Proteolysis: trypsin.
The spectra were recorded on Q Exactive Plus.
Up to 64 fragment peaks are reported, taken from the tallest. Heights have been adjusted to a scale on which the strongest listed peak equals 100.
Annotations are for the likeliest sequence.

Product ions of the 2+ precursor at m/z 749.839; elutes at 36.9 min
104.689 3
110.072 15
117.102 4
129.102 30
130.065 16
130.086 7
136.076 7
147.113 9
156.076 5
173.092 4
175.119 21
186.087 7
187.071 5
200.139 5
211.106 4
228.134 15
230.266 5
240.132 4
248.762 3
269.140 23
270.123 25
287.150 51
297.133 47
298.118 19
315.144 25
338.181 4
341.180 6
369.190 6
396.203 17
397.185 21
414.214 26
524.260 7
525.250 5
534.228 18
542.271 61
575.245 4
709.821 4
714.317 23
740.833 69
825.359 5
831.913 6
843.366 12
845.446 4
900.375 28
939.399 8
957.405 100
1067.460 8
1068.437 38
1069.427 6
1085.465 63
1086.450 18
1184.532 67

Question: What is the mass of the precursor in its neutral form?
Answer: It is 1497.663 Da, since (m/z − 1.00728) × 2 gives that value.

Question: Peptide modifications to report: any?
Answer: None to report.

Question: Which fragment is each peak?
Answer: Y immonium 136.08, y1 175.12, QG internal 186.09, GE internal 187.07, VQ-CO internal 200.14, VQ internal 228.13, a2 287.15, b2-H2O 297.13, b2-NH3 298.12, b2 315.14, y2 338.18, b3-H2O 396.20, b3-NH3 397.19, b3 414.21, b4-H2O 524.26, b4-NH3 525.25, y10-H2O²⁺ 534.23, b4 542.27, y6 714.32, precursor-H2O²⁺ 740.83, b8-NH3 825.36, y7 843.37, b9-H2O 939.40, b9 957.41, y10-H2O 1067.46, y10-NH3 1068.44, y10 1085.47, y11 1184.53

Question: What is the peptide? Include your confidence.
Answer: QWVQGGEGDGFYR (near certain)